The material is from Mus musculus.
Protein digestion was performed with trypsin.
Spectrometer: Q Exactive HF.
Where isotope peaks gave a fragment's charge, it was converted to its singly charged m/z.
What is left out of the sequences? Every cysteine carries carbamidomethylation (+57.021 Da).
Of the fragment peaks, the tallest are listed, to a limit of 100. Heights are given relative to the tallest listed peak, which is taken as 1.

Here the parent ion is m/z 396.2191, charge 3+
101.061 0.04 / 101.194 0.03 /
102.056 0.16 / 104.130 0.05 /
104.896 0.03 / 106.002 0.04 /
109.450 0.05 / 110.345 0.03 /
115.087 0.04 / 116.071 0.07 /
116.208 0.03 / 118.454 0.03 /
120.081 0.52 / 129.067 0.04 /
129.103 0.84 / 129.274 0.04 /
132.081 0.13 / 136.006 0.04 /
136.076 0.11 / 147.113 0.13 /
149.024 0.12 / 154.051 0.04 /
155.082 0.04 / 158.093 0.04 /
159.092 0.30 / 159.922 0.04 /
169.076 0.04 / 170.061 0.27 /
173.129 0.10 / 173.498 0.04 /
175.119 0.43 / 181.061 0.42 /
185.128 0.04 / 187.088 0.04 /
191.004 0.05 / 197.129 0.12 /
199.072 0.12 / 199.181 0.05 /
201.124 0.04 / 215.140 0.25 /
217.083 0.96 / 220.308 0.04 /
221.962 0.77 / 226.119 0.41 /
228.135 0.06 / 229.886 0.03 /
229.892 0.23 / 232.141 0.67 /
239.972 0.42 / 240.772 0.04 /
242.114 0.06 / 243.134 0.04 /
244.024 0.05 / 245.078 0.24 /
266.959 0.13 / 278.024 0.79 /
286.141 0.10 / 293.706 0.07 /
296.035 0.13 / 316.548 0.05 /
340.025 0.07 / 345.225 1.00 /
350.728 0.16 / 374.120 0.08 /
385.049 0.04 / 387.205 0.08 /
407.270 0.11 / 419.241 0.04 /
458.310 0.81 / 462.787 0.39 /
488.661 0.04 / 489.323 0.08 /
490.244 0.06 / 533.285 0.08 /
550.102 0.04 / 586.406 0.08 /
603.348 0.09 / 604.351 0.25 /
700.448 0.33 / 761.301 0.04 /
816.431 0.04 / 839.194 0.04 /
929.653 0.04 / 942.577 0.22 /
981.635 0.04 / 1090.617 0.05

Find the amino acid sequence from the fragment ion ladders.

Taking the precursor at m/z 396.2191 with its charge of 3+, we get a neutral mass of 1185.635 Da.

y ladder from the C-terminus, baseline water + proton = 19.018:
y1 175.119: +156.101 = R
y2 232.141: +57.022 = G
y3 345.225: +113.084 = L/I
y4 458.310: +113.085 = L/I
y5 586.406: +128.096 = K
y6 700.448: +114.042 = N
y8 942.577: +242.129 = possibly E + L/I, or K + N (order not shown)
Difference between MH+ and the last y ion: 244.07 = possibly D + E (order not shown)

Starting from a proton (1.007), the b series reads from the N-terminus:
b2 245.078: +244.071 = possibly D + E, or M(+15.99) + P (order not shown)
b3 374.120: +129.042 = E

b 374.120 plus y 700.448 differs from the neutral mass plus two protons by 113.08 = L/I

From these steps alone: (244.071 Da)ELNKLLGR. I and L are not distinguished.

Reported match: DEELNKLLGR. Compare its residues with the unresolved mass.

- DE: calculated 244.070, observed 244.071
The peptide's calculated mass is 1185.635 Da.

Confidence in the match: 99%
Identified fragments: 175.12 (y1) | 232.14 (y2) | 345.23 (y3) | 458.31 (y4) | 586.41 (y5) | 293.71 (y5^2) | 700.45 (y6) | 350.73 (y6^2) | 407.27 (y7^2) | 942.58 (y8) | 245.08 (b2) | 374.12 (b3) | 158.09 (y1-17) | 462.79 (y8-18^2) | 217.08 (a2) | 102.06 (Imm-E)